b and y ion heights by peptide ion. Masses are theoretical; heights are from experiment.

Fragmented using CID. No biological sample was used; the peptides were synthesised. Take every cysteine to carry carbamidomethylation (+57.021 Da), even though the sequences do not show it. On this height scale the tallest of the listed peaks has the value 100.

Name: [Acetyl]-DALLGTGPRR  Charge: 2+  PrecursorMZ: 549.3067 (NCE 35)
175.119,2 (y1+);
229.082,3 (b2+);
322.185,2 (y6++);
342.166,7 (b3+);
378.727,3 (y7++);
435.269,2 (y8++);
455.250,2 (b4+);
462.251,5 (b9++);
470.788,100 (y9++);
485.294,2 (y4+);
643.363,3 (y6+);
756.448,1 (y7+);
923.495,3 (b9+)

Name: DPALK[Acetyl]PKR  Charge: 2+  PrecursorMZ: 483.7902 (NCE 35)
175.119,2 (y1+);
213.087,1 (b2+);
284.124,6 (b3+);
342.232,2 (y5++);
377.750,6 (y6++);
397.208,3 (b4+);
400.267,9 (y3+);
426.277,100 (y7++);
567.314,4 (b5+);
570.372,9 (y4+);
683.456,5 (y5+);
754.493,2 (y6+)

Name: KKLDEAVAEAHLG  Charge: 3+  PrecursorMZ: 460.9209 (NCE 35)
189.123,2 (y2+);
243.158,1 (b4++);
299.153,14 (y6++);
326.182,3 (y3+);
343.198,10 (b6++);
348.687,11 (y7++);
370.281,10 (b3+);
384.206,10 (y8++);
392.732,70 (b7++);
397.219,18 (y4+);
428.250,20 (b8++);
448.727,5 (y9++);
485.308,6 (b4+);
492.772,12 (b9++);
526.262,29 (y5+);
528.290,3 (b10++);
597.299,100 (y6+);
614.351,6 (b5+);
626.830,2 (y12++);
653.362,1 (b12++);
685.388,16 (b6+);
696.367,11 (y7+);
767.405,3 (y8+);
784.456,8 (b7+)

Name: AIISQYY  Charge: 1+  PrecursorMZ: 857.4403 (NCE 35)
298.213,5 (b3+);
345.145,7 (y2+);
385.245,4 (b4+);
473.203,4 (y3+);
513.303,23 (b5+);
560.235,16 (y4+);
673.319,13 (y5+);
676.366,100 (b6+)

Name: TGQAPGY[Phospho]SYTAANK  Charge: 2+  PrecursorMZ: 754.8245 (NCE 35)
261.156,1 (y2+);
287.135,9 (b3+);
332.193,2 (y3+);
358.172,18 (b4+);
403.230,2 (y4+);
455.225,1 (b5+);
504.278,2 (y5+);
576.242,21 (y10++);
611.761,13 (y11++);
667.341,5 (y6+);
675.790,3 (y12++);
704.301,1 (y13++);
842.308,1 (b8+);
997.403,2 (y8+);
1005.371,2 (b9+);
1054.424,4 (y9+);
1106.419,2 (b10+);
1151.477,100 (y10+);
1177.456,3 (b11+);
1222.514,17 (y11+);
1248.493,3 (b12+);
1362.536,1 (b13+)

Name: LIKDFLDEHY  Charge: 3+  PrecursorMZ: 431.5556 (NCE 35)
182.081,3 (y1+);
227.175,14 (b2+);
282.108,4 (y4++);
309.186,2 (b5++);
319.140,4 (y2+);
338.650,7 (y5++);
365.729,21 (b6++);
412.185,2 (y6++);
423.242,8 (b7++);
448.183,10 (y3+);
470.297,2 (b4+);
533.746,100 (y8++);
556.293,9 (b9++);
563.210,80 (y4+);
590.288,63 (y9++);
617.366,15 (b5+);
676.294,3 (y5+);
730.450,3 (b6+);
938.389,2 (y7+)

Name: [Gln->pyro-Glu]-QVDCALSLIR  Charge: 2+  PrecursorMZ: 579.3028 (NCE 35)
175.119,12 (y1+);
288.203,31 (y2+);
326.135,2 (b3+);
401.287,26 (y3+);
416.739,4 (y7++);
474.253,13 (y8++);
486.165,8 (b4+);
488.319,100 (y4+);
523.787,2 (y9++);
557.202,40 (b5+);
601.403,28 (y5+);
670.286,68 (b6+);
672.440,14 (y6+);
757.319,18 (b7+);
870.403,10 (b8+);
983.487,50 (b9+)

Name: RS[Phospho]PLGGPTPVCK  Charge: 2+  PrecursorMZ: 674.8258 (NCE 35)
307.143,36 (y2+);
324.107,51 (b2+);
324.647,5 (b6++);
351.186,2 (y6++);
373.173,14 (b7++);
379.697,3 (y7++);
406.212,3 (y3+);
408.208,12 (y8++);
421.160,4 (b3+);
423.697,9 (b8++);
472.223,10 (b9++);
503.265,68 (y4+);
521.758,3 (b10++);
534.244,29 (b4+);
591.265,26 (b5+);
596.775,10 (y11++);
601.773,13 (b11++);
604.312,16 (y5+);
648.286,31 (b6+);
701.365,10 (y6+);
758.387,27 (y7+);
815.408,38 (y8+);
846.387,17 (b8+);
928.492,9 (y9+);
943.440,2 (b9+);
1025.545,100 (y10+);
1042.508,26 (b10+);
1202.539,10 (b11+)

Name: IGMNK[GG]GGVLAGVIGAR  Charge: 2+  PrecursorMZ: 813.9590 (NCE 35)
246.156,2 (y2+);
302.153,1 (b3+);
303.178,17 (y3+);
416.262,29 (y4+);
428.274,1 (y9++);
436.226,2 (b8++);
456.785,5 (y10++);
485.296,2 (y11++);
515.330,6 (y5+);
528.287,6 (b10++);
556.798,2 (b11++);
572.352,50 (y6+);
606.365,7 (y12++);
643.389,49 (y7+);
658.334,33 (b5+);
663.386,20 (y13++);
691.385,5 (b14++);
715.356,13 (b6+);
728.906,22 (y14++);
756.473,100 (y8+);
757.417,47 (y15++);
772.377,8 (b7+);
855.541,13 (y9+);
871.445,26 (b8+);
912.562,25 (y10+);
969.584,97 (y11+);
984.530,21 (b9+);
1055.567,24 (b10+);
1112.588,4 (b11+);
1211.722,30 (y12+);
1324.741,18 (b13+);
1325.765,8 (y13+);
1381.762,4 (b14+);
1452.799,4 (b15+)